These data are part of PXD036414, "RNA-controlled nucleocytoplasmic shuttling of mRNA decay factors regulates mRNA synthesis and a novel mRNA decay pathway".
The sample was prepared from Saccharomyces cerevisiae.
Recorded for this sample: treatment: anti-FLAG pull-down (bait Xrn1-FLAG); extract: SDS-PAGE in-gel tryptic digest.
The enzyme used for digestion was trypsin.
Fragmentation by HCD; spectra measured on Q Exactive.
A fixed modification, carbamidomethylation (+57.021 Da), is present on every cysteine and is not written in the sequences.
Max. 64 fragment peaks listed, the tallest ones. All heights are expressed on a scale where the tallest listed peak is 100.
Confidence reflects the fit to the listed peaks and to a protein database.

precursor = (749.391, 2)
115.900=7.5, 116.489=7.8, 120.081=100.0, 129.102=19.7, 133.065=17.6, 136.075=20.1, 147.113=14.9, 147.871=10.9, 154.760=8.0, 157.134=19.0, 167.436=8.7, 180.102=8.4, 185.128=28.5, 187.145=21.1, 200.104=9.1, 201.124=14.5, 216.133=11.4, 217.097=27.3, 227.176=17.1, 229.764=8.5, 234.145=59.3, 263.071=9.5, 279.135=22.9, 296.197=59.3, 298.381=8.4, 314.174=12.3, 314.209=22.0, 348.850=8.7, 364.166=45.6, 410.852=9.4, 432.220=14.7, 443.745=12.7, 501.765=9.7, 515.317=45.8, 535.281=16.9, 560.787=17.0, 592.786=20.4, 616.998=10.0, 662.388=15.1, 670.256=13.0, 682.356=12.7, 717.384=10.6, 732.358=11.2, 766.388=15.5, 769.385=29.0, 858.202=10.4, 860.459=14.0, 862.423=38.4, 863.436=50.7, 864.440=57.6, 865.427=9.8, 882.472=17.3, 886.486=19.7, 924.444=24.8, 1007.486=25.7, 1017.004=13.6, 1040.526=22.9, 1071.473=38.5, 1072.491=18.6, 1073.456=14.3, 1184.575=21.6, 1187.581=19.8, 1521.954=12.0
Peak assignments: {"immonium F": 120.081, "y1-H2O": 129.102, "y1": 147.113, "b2": 201.124, "y2-H2O": 216.133, "y2": 234.145, "b3-H2O": 296.197, "b3": 314.209, "y5": 515.317, "y10-CH4SO++": 560.787, "y10++": 592.786, "y6": 662.388, "y8": 924.444, "y9-CH4SO": 1007.486, "y9": 1071.473, "y10": 1184.575}
Rank 1: LSILM(ox)DM(ox)FPAISK
Match probability: 99%
Close rivals: none in contention
Mods: oxidation on M5 and oxidation on M7
Elemental formula: C67H112N14O20S2
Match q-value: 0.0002
From protein: Endonuclease CUE2 (CUE2, P36075)
Species: Saccharomyces cerevisiae
Measured neutral mass: 1496.767 Da
Order not shown by the fragments: L1-S2, D6-M7, P9-I11